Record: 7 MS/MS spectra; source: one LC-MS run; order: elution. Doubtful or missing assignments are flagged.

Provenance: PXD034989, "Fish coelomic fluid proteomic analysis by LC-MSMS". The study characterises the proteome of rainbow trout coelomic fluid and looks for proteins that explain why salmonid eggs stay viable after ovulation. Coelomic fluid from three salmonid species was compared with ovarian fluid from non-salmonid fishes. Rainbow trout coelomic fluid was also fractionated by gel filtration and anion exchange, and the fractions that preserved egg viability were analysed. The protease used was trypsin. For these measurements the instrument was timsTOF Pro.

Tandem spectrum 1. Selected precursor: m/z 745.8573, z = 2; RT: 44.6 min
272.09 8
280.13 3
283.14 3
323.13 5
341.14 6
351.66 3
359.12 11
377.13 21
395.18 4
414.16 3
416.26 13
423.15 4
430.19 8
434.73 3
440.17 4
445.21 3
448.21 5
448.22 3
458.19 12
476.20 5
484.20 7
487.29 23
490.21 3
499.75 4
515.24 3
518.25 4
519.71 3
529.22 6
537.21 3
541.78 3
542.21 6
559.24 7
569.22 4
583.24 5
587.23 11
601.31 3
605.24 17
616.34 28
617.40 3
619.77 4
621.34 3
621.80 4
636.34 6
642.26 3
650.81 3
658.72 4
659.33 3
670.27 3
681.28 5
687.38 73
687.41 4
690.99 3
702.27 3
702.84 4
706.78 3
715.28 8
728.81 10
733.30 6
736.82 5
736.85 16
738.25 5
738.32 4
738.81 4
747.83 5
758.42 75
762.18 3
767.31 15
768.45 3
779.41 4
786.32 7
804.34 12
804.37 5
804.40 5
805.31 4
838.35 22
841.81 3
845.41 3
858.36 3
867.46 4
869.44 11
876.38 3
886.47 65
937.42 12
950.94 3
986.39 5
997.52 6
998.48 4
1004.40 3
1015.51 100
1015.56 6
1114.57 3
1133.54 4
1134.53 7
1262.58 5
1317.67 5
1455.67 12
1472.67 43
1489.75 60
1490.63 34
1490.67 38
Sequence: SSDSVEQAAEALQR (confident, 99%)
Modified residues: none; Bonds covered: 9 of 13
Identified fragments: {"y3": 416.26, "y4": 487.29, "y5": 616.34, "y6": 687.38, "y7": 758.42, "y8": 886.47, "y9": 1015.51, "y10": 1114.57, "y11²⁺": 601.31, "b4": 377.13, "b5": 476.20, "b6": 605.24, "b7": 733.30, "b8": 804.34, "b10": 1004.40, "y8-NH3": 869.44, "y8-H2O²⁺": 434.73, "y9-H2O": 997.52, "y9-NH3": 998.48, "y9-NH3²⁺": 499.75, "b3-H2O": 272.09, "b4-H2O": 359.12, "b5-H2O": 458.19, "b6-H2O": 587.23, "b7-H2O": 715.28, "b8-H2O": 786.32, "b9-NH3": 858.36, "b10-H2O": 986.39, "a5": 448.21, "precursor-H2O²⁺": 736.85}

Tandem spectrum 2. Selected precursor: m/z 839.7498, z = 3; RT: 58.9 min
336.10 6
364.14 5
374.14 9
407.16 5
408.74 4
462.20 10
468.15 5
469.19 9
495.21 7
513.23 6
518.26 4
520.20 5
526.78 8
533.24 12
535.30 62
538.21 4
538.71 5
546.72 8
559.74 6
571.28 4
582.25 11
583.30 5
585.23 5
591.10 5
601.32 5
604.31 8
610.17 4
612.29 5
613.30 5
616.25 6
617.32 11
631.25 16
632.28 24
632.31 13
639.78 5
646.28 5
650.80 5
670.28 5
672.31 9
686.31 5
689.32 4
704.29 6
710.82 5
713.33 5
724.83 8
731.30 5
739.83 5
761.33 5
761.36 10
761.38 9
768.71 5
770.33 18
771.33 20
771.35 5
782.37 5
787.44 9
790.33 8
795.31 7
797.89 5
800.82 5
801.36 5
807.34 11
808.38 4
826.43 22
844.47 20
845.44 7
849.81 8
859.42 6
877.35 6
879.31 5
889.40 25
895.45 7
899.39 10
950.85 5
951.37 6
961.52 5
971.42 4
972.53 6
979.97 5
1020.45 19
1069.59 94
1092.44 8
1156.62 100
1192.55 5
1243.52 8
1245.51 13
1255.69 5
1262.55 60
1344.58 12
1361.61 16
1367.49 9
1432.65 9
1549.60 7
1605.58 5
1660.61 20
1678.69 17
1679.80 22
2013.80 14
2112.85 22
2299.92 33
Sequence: AVSQM(+15.99)VEQMNQVSPQGTEVTLPK (confident, 99%)
Modified residues: oxidation on M5; Bonds covered: 11 of 22
Identified fragments: {"y7": 787.44, "y8": 844.47, "y9": 972.53, "y10": 1069.59, "y10²⁺": 535.30, "y11": 1156.62, "y12": 1255.69, "b5": 533.24, "b6": 632.31, "b7": 761.36, "b8": 889.40, "b9": 1020.45, "b11": 1262.55, "b12": 1361.61, "y10-NH3²⁺": 526.78, "b11-NH3": 1245.51, "b12-NH3": 1344.58, "a6": 604.31, "internal VSQM(+15.99)": 462.20, "internal PQGTE": 513.23}

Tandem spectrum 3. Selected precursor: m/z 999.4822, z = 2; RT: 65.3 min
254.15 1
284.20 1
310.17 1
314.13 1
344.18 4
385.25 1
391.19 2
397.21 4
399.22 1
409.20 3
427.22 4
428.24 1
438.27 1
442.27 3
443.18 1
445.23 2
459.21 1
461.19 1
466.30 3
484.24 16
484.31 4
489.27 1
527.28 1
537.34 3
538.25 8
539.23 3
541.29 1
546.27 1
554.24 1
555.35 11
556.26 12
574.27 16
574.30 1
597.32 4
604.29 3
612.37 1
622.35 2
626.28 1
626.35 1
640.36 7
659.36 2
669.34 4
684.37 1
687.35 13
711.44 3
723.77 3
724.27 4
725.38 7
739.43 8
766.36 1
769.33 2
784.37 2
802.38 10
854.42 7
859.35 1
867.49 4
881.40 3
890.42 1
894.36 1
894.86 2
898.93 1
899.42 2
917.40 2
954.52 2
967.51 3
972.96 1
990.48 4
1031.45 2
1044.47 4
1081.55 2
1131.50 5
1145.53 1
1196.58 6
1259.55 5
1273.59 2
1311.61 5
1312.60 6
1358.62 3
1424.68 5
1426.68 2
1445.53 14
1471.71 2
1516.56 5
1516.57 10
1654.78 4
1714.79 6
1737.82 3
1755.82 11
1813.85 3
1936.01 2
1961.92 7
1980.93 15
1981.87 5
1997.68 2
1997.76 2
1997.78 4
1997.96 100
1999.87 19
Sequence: ALVGGELVQSYNYDGVDAK (probable, 90%)
Modified residues: none; Bonds covered: 10 of 18
Identified fragments: {"y5": 489.27, "y6": 604.29, "y8": 881.40, "y9": 1044.47, "y10": 1131.50, "y11": 1259.55, "y12": 1358.62, "y13": 1471.71, "y16": 1714.79, "y17": 1813.85, "b3": 284.20, "b6": 527.28, "b7": 640.36, "b8": 739.43, "b9": 867.49, "b10": 954.52, "b7-H2O": 622.35, "a7": 612.37, "a8": 711.44, "precursor-H2O²⁺": 990.48}
Further peaks fit a co-eluting peptide: ELTTEIDNNIEQISSYK, charge 2, m/z 998.99; its peaks: y2 310.17, b3 344.18, y3 397.21, b4 445.23, y4 484.24, b5 574.27, y5 597.32, b6 687.35, y6 725.38, b7 802.38, y7 854.42, y8 967.51, y9 1081.55

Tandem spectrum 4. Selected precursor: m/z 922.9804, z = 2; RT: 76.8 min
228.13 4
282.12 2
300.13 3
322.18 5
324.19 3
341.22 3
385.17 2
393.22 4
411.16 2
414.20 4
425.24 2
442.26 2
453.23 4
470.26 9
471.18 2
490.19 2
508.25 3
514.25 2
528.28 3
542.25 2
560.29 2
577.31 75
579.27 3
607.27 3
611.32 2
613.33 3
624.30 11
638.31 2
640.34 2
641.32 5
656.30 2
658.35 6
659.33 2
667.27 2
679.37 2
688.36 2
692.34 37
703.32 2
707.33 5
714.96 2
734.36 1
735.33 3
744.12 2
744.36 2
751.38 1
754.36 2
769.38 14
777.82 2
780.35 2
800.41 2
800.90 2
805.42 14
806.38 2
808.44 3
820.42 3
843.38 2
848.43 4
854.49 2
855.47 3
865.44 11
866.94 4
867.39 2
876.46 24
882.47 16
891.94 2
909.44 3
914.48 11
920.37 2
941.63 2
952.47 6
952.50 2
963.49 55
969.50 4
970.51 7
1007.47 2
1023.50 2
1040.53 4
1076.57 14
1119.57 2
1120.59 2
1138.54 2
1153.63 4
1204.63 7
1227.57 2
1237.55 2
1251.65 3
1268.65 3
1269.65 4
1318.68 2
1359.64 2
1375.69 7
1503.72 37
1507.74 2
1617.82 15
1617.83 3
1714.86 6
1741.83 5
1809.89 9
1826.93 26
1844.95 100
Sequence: LNLEGNQLSALDPSAFR (confident, 99%)
Modified residues: none; Bonds covered: 12 of 16
Identified fragments: {"y2": 322.18, "y5": 577.31, "y6": 692.34, "y7": 805.42, "y8": 876.46, "y9": 963.49, "y10": 1076.57, "y11": 1204.63, "y12": 1318.68, "y13": 1375.69, "y13²⁺": 688.36, "y15": 1617.82, "b2": 228.13, "b3": 341.22, "b4": 470.26, "b6": 641.32, "b7": 769.38, "b8": 882.47, "b9": 969.50, "b10": 1040.53, "b11": 1153.63, "b12": 1268.65, "y14-NH3²⁺": 744.36, "y15-H2O²⁺": 800.41, "y15-NH3²⁺": 800.90, "b3-NH3": 324.19, "b4-NH3": 453.23, "b6-NH3": 624.30, "b8-NH3": 865.44, "b9-NH3": 952.47, "b10-NH3": 1023.50, "a4": 442.26, "a6": 613.33, "precursor": 1844.95, "internal NLEG": 414.20, "b12+i": 1269.65}

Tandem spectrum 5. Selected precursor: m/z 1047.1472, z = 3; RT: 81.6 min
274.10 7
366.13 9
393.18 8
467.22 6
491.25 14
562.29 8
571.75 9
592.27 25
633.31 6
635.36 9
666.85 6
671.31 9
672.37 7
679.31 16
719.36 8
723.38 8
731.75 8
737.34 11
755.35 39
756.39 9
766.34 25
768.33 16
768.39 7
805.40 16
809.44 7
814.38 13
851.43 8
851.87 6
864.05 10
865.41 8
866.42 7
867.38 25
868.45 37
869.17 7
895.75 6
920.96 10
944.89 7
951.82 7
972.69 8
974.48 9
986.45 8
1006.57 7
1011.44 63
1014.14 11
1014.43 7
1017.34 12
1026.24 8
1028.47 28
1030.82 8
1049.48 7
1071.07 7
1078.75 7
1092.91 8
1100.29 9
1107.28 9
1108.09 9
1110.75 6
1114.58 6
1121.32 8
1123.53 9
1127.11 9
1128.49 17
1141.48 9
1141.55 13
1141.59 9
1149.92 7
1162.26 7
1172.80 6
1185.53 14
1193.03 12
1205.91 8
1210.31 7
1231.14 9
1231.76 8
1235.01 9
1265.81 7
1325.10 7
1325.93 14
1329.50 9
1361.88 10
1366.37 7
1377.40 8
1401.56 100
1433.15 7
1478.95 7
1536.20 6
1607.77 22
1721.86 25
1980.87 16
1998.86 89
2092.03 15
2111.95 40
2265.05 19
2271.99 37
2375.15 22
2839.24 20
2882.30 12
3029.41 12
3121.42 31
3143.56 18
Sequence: YLDVTYIC(+57.02)LPAQTSITC(+57.02)EGSTSSLDC(+57.02)GK (probable, 90%)
Modified residues: carbamidomethylation on C8, carbamidomethylation on C17 and carbamidomethylation on C26; Bonds covered: 12 of 27
Identified fragments: {"y5": 592.27, "y6": 679.31, "y7": 766.34, "y8": 867.38, "y10": 1011.44, "y13": 1401.56, "y16²⁺": 851.87, "y19": 1998.86, "y20": 2111.95, "y21": 2271.99, "y22²⁺": 1193.03, "y24²⁺": 1325.10, "b4": 491.25, "b6": 755.35, "b7": 868.45, "b8": 1028.47, "b9": 1141.55, "y19-H2O": 1980.87, "b6-H2O": 737.34, "b9-H2O": 1123.53, "b14-H2O": 1607.77, "b15-NH3": 1721.86}

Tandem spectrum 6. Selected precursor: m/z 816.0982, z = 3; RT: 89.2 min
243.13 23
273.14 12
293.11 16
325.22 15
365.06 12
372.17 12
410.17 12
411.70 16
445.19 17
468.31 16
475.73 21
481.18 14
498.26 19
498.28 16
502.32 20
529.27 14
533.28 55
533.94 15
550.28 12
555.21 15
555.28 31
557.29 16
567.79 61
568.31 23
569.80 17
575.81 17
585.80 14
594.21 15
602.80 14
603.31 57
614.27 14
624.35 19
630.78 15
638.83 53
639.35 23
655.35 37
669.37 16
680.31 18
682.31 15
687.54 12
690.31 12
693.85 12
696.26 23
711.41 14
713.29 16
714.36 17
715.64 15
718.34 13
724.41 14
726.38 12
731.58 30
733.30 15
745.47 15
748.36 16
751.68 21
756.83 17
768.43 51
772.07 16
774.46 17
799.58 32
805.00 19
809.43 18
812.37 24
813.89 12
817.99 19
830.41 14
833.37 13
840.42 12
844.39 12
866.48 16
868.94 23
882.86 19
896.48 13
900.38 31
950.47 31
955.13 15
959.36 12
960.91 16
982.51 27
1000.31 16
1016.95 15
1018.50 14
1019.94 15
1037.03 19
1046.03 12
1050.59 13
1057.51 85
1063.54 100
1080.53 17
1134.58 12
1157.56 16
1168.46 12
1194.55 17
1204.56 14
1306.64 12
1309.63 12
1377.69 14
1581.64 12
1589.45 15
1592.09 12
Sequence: DPQPAELAQLAAALPIEEDQQAK (probable, 90%)
Modified residues: none; Bonds covered: 5 of 22
Identified fragments: {"y6": 718.34, "y9": 1057.51, "y9²⁺": 529.27, "y10²⁺": 585.80, "b10": 1063.54, "b11": 1134.58, "y17-NH3²⁺": 896.48}

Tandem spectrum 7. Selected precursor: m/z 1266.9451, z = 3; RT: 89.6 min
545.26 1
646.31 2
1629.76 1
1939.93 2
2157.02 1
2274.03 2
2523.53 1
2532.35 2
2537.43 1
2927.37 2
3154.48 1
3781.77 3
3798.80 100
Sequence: YFKPGMPFDVSVYITNPDNSPASGVEIEVTPDNAK (possible, 60%)
Identified fragments: {"y19": 1939.93, "b29": 3154.48, "precursor": 3798.80}